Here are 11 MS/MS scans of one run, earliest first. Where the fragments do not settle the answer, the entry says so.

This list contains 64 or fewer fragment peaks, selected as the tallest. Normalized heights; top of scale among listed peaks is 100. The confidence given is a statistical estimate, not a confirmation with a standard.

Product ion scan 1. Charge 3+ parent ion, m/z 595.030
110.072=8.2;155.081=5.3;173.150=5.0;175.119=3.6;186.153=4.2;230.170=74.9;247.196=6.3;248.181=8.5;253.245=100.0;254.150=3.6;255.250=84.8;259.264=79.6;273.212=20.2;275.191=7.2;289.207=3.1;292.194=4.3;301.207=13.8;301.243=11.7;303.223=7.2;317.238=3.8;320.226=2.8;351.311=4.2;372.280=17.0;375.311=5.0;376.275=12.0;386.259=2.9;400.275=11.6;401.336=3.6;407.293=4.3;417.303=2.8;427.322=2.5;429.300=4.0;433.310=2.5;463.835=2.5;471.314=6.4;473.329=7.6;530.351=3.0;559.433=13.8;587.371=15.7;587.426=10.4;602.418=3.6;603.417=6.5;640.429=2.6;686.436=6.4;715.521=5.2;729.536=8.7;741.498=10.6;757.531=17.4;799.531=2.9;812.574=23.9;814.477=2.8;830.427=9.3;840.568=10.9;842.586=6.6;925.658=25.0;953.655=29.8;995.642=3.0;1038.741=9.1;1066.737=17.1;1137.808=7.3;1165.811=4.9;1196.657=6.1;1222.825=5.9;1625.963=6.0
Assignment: (tmt)-K(tmt)PGVIGSM(diox)FK(tmt)
Confidence: tentative, 40%
Other contenders: something else, tentative, 60%
Peaks accounted for:
m/z 376.275: y1
m/z 830.427: y5
m/z 1196.657: y9
m/z 587.426: b1
m/z 741.498: b3
m/z 840.568: b4
m/z 953.655: b5
m/z 559.433: a1
m/z 812.574: a4
m/z 925.658: a5
m/z 230.170: cleaved tag

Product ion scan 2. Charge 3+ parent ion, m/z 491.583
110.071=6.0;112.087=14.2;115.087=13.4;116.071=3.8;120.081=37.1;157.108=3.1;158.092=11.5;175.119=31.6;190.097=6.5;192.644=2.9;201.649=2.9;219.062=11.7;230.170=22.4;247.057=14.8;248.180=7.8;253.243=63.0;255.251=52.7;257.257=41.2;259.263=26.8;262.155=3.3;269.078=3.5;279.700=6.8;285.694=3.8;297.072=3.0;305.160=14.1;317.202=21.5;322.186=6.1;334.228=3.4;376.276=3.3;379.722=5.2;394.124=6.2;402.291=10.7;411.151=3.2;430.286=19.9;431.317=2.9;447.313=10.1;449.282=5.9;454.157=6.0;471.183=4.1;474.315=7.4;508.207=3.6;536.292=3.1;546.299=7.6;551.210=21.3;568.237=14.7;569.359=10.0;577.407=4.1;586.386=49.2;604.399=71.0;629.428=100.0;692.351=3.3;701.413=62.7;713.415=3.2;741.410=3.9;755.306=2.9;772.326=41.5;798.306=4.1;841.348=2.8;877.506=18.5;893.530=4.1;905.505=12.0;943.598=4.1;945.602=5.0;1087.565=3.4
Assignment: [+229.1629]-SIRN[+0.9840]GFPC[+45.9877]FR
Confidence: fairly confident, 90%
Other contenders: none
Peaks accounted for:
m/z 175.119: y1
m/z 322.186: y2
m/z 471.183: y3
m/z 568.237: y4
m/z 772.326: y6
m/z 317.202: b1
m/z 430.286: b2
m/z 586.386: b3
m/z 701.413: b4
m/z 379.722: b5(2+)
m/z 905.505: b6
m/z 157.108: y1-18
m/z 158.092: y1-17
m/z 305.160: y2-17
m/z 454.157: y3-17
m/z 551.210: y4-17
m/z 755.306: y6-17
m/z 569.359: b3-17
m/z 741.410: b5-17
m/z 402.291: a2
m/z 877.506: a6
m/z 394.124: int FPC[+45.9877]
m/z 112.087: imm. R-17
m/z 120.081: imm. F
m/z 230.170: cleaved tag

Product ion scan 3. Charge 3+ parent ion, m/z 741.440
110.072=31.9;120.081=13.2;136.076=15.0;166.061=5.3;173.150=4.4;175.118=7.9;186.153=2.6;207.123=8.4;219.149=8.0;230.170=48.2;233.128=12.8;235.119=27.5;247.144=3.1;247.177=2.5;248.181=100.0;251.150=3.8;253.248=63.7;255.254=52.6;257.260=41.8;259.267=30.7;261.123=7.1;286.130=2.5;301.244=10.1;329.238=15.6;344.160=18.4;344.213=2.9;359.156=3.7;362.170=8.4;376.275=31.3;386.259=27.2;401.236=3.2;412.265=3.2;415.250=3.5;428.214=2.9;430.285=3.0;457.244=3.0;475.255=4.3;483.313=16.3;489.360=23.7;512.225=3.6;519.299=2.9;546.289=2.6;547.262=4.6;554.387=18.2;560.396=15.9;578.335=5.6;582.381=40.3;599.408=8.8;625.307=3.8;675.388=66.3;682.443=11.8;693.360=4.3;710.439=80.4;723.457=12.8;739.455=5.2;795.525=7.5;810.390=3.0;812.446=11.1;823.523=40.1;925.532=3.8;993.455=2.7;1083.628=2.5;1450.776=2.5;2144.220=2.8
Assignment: (tmt)-VGPVQLPYTLLHPS(fo)SK(tmt)
Confidence: tentative, 45%
Other contenders: (tmt)-VGPVQLPYTLLHPSS(fo)K(tmt), tentative, 40%
Too few site-determining ions to place the modification firmly.
Peaks accounted for for the leading candidate:
m/z 376.275: y1
m/z 578.335: y3
m/z 675.388: y4
m/z 812.446: y5
m/z 925.532: y6
m/z 329.238: b1
m/z 386.259: b2
m/z 483.313: b3
m/z 582.381: b4
m/z 710.439: b5
m/z 823.523: b6
m/z 301.244: a1
m/z 554.387: a4
m/z 682.443: a5
m/z 795.525: a6
m/z 344.160: int PYT-18
m/z 362.170: int PYT
m/z 475.255: int LPYT
m/z 110.072: imm. H
m/z 136.076: imm. Y
m/z 230.170: cleaved tag

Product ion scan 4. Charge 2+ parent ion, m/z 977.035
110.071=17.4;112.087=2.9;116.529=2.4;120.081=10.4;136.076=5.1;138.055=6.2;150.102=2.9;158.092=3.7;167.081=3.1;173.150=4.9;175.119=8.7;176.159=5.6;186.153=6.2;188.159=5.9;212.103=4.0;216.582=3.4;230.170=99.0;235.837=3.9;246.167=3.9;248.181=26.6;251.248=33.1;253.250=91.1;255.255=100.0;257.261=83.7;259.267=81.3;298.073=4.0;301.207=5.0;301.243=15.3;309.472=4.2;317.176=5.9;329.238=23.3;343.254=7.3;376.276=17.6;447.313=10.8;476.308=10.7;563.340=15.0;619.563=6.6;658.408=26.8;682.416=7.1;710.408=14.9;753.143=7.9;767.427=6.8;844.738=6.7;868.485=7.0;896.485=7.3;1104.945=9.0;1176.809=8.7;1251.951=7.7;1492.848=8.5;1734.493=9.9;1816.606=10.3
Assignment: (tmt)-VFSFWLN(deam)GNPNAK(tmt)
Confidence: fairly confident, 85%
Other contenders: something else, doubtful, 15%
Peaks accounted for:
m/z 376.276: y1
m/z 447.313: y2
m/z 658.408: y4
m/z 329.238: b1
m/z 476.308: b2
m/z 563.340: b3
m/z 710.408: b4
m/z 896.485: b5
m/z 301.243: a1
m/z 682.416: a4
m/z 120.081: imm. F
m/z 230.170: cleaved tag

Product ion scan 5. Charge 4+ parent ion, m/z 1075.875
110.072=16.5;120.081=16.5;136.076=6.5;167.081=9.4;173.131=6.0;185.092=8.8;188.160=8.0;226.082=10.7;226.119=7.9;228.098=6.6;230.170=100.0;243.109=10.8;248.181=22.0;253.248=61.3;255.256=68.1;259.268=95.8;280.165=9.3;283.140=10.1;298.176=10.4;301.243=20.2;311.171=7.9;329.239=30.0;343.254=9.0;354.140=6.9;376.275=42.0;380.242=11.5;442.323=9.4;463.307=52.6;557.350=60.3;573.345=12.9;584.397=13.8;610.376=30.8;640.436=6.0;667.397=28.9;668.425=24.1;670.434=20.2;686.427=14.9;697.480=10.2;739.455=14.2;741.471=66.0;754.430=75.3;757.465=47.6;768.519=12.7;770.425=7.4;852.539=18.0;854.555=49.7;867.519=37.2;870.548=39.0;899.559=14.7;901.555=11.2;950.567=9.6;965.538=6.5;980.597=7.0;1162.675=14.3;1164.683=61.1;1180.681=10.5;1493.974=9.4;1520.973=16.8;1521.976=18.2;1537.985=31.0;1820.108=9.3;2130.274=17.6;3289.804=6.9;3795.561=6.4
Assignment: (tmt)-VLDLAIPVNK(tmt)P(ox)GQLQSFLLSGTQNQPSLLSGFSK(tmt)
Confidence: tentative, 40%
Other contenders: something else, tentative, 60%
Peaks accounted for:
m/z 376.275: y1
m/z 463.307: y2
m/z 610.376: y3
m/z 667.397: y4
m/z 754.430: y5
m/z 867.519: y6
m/z 980.597: y7
m/z 1164.683: y9
m/z 965.538: y32(4+)
m/z 329.239: b1
m/z 442.323: b2
m/z 557.350: b3
m/z 670.434: b4
m/z 741.471: b5
m/z 854.555: b6
m/z 1521.976: b10
m/z 1820.108: b13
m/z 901.555: b13-18(2+)
m/z 2130.274: b16-18
m/z 301.243: a1
m/z 1493.974: a10
m/z 167.081: int PS-18
m/z 185.092: int PS
m/z 226.119: int QP
m/z 243.109: int QN
m/z 280.165: int PSL-18
m/z 298.176: int PSL
m/z 311.171: int PVN
m/z 668.425: int PVNK(tmt)
m/z 120.081: imm. F
m/z 230.170: cleaved tag

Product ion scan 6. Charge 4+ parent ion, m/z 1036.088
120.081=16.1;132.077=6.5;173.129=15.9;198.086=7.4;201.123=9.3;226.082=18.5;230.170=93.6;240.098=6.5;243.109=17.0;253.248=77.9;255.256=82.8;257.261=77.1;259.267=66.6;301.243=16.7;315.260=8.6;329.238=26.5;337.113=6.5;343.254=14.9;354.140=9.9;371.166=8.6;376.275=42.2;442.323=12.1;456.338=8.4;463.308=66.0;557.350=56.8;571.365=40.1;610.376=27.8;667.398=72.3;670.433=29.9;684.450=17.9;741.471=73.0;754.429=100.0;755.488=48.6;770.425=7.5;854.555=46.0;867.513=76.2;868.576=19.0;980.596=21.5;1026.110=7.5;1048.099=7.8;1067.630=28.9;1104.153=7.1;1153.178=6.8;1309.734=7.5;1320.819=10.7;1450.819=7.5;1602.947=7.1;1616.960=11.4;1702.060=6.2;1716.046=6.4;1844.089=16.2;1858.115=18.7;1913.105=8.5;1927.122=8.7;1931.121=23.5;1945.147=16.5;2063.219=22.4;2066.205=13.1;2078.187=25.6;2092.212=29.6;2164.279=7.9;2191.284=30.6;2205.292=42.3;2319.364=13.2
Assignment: unassigned

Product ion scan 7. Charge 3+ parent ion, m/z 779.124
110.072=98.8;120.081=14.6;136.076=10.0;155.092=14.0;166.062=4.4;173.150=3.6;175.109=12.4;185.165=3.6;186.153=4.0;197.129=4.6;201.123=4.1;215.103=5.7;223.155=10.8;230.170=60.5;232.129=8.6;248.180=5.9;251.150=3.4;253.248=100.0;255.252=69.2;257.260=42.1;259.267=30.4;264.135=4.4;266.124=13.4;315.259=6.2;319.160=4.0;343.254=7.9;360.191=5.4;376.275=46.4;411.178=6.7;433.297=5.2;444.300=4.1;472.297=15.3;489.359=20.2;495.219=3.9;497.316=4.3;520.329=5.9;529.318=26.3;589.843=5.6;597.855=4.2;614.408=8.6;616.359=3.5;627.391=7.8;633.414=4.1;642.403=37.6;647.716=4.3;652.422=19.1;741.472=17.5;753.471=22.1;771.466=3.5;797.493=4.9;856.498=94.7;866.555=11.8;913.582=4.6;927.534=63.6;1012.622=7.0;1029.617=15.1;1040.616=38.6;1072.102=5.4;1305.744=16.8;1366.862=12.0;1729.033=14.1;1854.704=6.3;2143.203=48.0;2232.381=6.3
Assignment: (tmt)-LEGIVDAIHQYLTYLK(tmt) picked at isotope +1
Confidence: confident, 99%
Other contenders: none
Peaks accounted for:
m/z 376.275: y1
m/z 489.359: y2
m/z 652.422: y3
m/z 753.471: y4
m/z 866.555: y5
m/z 1029.617: y6
m/z 343.254: b1
m/z 472.297: b2
m/z 529.318: b3
m/z 642.403: b4
m/z 741.472: b5
m/z 856.498: b6
m/z 927.534: b7
m/z 1040.616: b8
m/z 1305.744: b10
m/z 315.259: a1
m/z 444.300: a2
m/z 614.408: a4
m/z 1012.622: a8
m/z 215.103: int VD
m/z 223.155: int IH-28
m/z 251.150: int IH
m/z 266.124: int HQ
m/z 110.072: imm. H
m/z 136.076: imm. Y
m/z 230.170: cleaved tag

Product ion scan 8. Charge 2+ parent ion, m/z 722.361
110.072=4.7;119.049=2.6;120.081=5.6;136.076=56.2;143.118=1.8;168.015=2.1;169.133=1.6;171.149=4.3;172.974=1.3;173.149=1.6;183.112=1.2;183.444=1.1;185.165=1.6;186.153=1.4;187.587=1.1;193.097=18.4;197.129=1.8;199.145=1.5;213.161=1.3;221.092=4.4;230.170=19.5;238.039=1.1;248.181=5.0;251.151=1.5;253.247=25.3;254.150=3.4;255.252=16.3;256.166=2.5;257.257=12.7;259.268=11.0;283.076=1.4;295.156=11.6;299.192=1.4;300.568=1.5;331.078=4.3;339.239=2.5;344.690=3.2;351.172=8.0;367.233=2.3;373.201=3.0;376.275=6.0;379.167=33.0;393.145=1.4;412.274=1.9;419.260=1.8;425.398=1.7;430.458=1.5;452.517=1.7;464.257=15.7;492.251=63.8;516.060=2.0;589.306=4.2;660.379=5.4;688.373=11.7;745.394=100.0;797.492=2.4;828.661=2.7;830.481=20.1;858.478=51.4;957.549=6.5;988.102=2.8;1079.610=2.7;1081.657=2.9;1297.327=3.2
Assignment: [+229.1629]-C[+45.9877]IPVGLVVGYC[+45.9877]
Confidence: fairly confident, 90%
Other contenders: none
Peaks accounted for:
m/z 168.015: y1
m/z 331.078: y2
m/z 379.167: b1
m/z 492.251: b2
m/z 589.306: b3
m/z 688.373: b4
m/z 745.394: b5
m/z 858.478: b6
m/z 957.549: b7
m/z 351.172: a1
m/z 464.257: a2
m/z 660.379: a4
m/z 830.481: a6
m/z 169.133: int PV-28
m/z 171.149: int VV-28
m/z 185.165: int LV-28
m/z 193.097: int GY-28
m/z 197.129: int PV
m/z 199.145: int VV
m/z 213.161: int LV
m/z 221.092: int GY
m/z 254.150: int PVG
m/z 256.166: int VVG
m/z 367.233: int IPVG
m/z 136.076: imm. Y
m/z 230.170: cleaved tag

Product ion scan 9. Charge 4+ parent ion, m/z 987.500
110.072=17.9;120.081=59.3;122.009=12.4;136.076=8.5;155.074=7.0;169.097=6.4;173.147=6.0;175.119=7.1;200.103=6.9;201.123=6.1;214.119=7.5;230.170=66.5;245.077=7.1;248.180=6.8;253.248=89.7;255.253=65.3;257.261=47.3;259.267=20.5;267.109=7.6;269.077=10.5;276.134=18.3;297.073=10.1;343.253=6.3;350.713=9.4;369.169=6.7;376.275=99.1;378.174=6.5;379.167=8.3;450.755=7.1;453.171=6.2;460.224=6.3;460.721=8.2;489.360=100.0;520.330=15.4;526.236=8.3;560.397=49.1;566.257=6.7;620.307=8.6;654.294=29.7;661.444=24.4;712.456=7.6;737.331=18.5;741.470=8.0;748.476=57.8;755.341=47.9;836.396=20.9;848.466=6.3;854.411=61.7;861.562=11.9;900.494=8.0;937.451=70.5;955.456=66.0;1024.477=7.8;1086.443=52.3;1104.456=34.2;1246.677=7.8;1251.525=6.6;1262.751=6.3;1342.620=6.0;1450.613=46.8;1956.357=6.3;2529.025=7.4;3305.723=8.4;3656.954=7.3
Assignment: [+229.1629]-C[+45.9877]FQTVTC[+45.9877]FQAVVNNLEDAHELIDTAISTALK[+229.1629] picked at isotope +2
Confidence: fairly confident, 85%
Other contenders: something else, doubtful, 15%
Peaks accounted for:
m/z 376.275: y1
m/z 489.360: y2
m/z 560.397: y3
m/z 661.444: y4
m/z 748.476: y5
m/z 861.562: y6
m/z 379.167: b1
m/z 526.236: b2
m/z 654.294: b3
m/z 755.341: b4
m/z 854.411: b5
m/z 955.456: b6
m/z 1104.456: b7
m/z 1251.525: b8
m/z 1450.613: b10
m/z 1342.620: b21(2+)
m/z 737.331: b4-18
m/z 836.396: b5-18
m/z 937.451: b6-18
m/z 1086.443: b7-18
m/z 200.103: int QA
m/z 201.123: int TV
m/z 214.119: int VN
m/z 245.077: int ED
m/z 267.109: int HE
m/z 269.077: int C[+45.9877]F-28
m/z 276.134: int FQ
m/z 297.073: int C[+45.9877]F
m/z 453.171: int EDAH
m/z 110.072: imm. H
m/z 120.081: imm. F
m/z 230.170: cleaved tag

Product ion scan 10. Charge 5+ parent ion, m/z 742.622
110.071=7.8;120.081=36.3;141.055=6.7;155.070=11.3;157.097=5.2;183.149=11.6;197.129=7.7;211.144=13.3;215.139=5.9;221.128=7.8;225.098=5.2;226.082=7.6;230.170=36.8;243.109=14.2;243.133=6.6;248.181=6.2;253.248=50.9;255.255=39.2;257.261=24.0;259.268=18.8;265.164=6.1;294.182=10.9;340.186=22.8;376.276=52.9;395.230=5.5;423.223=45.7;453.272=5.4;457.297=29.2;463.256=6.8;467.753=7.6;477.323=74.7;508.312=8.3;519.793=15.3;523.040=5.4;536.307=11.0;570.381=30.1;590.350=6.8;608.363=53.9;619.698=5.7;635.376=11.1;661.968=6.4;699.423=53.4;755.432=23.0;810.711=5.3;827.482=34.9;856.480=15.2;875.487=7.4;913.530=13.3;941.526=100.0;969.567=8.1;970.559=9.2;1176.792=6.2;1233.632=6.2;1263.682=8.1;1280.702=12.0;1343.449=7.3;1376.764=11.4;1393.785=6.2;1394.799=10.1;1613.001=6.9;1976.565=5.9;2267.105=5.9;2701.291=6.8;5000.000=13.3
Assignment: (tmt)-LNLEQNPLELPPVEIVNQGVEAILTFMTK(tmt) picked at isotope +1
Confidence: fairly confident, 85%
Other contenders: something else, doubtful, 15%
Peaks accounted for:
m/z 376.276: y1
m/z 477.323: y2
m/z 608.363: y3
m/z 755.432: y4
m/z 856.480: y5
m/z 969.567: y6
m/z 457.297: b2
m/z 570.381: b3
m/z 699.423: b4
m/z 827.482: b5
m/z 941.526: b6
m/z 1280.702: b9
m/z 1393.785: b10
m/z 590.350: y3-18
m/z 1263.682: b9-17
m/z 1376.764: b10-17
m/z 913.530: a6
m/z 157.097: int GV
m/z 183.149: int PL-28
m/z 197.129: int PV
m/z 211.144: int PL
m/z 215.139: int LT
m/z 243.109: int QN
m/z 243.133: int LE
m/z 294.182: int PPV
m/z 340.186: int PLE
m/z 423.223: int PPVE
m/z 453.272: int PLEL
m/z 536.307: int PPVEI
m/z 635.376: int PPVEIV
m/z 120.081: imm. F
m/z 230.170: cleaved tag
m/z 1394.799: b10 iso1

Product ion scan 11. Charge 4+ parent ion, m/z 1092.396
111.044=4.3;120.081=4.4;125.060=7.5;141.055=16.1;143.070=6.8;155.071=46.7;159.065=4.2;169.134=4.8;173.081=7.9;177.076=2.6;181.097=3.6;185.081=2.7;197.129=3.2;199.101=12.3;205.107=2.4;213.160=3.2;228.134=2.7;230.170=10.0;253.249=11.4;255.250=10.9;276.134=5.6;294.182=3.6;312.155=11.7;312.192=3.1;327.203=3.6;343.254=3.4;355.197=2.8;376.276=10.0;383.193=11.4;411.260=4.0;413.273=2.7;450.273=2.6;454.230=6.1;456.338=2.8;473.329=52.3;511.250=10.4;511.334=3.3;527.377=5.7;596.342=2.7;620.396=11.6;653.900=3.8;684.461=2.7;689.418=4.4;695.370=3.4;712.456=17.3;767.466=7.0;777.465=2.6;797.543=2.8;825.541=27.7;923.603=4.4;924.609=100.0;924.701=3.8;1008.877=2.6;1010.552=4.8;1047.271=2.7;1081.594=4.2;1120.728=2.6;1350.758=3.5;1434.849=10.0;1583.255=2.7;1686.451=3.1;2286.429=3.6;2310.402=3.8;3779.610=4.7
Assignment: (tmt)-LLAGQLVPVDAAGLALSTFQVVLVPTIVGVLANEFFPK(tmt) picked at isotope +1
Confidence: fairly confident, 85%
Other contenders: something else, doubtful, 15%
Peaks accounted for:
m/z 376.276: y1
m/z 473.329: y2
m/z 620.396: y3
m/z 767.466: y4
m/z 1010.552: y6
m/z 1081.594: y7
m/z 1350.758: y10
m/z 343.254: b1
m/z 456.338: b2
m/z 527.377: b3
m/z 712.456: b5
m/z 825.541: b6
m/z 924.609: b7
m/z 1120.728: b9
m/z 1434.849: b13
m/z 684.461: a5
m/z 797.543: a6
m/z 169.134: int VP-28
m/z 197.129: int VP
m/z 213.160: int LV
m/z 228.134: int QV
m/z 276.134: int FQ
m/z 294.182: int PTI-18
m/z 312.155: int PVD
m/z 312.192: int PTI
m/z 327.203: int QVV
m/z 383.193: int PVDA
m/z 411.260: int LVPT
m/z 454.230: int PVDAA
m/z 511.250: int PVDAAG
m/z 120.081: imm. F
m/z 230.170: cleaved tag

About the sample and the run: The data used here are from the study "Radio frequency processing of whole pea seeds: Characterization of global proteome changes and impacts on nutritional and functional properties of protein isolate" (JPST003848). The sample was taken from Lathyrus oleraceus subsp. oleraceus. The protease used was trypsin. Instrument for these spectra: Q Exactive.